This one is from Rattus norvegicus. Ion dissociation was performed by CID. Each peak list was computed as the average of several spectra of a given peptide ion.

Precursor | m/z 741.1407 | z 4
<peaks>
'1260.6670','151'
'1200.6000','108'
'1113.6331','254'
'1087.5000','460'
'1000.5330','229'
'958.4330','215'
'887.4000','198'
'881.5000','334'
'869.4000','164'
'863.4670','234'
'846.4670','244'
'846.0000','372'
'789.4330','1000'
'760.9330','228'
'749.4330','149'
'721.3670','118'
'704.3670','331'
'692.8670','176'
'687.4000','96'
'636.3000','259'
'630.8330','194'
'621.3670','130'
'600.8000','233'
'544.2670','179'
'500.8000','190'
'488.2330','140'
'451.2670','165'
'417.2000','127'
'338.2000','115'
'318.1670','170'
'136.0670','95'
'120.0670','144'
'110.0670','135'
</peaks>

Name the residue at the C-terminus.
Arginine, written R.

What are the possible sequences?
EPHAAFYAAEIAIGLFFLHNQGIIYR (99%)

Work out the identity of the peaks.
b4-H2O at 417.2000 | y3 at 451.2670 | b5-H2O at 488.2330 | b10^2+ at 544.2670 | b11^2+ at 600.8000 | y5 at 621.3670 | y10^2+ at 630.8330 | b12^2+ at 636.3000 | b13^2+ at 692.8670 | y11^2+ at 704.3670 | b14^2+ at 721.3670 | y6 at 749.4330 | y12^2+ at 760.9330 | y13^2+ at 789.4330 | y14^2+ at 846.0000 | y7-NH3 at 846.4670 | y7 at 863.4670 | b8-H2O at 869.4000 | y15^2+ at 881.5000 | b8 at 887.4000 | b9 at 958.4330 | y8 at 1000.5330 | b10 at 1087.5000 | y9 at 1113.6331 | b11 at 1200.6000 | y10 at 1260.6670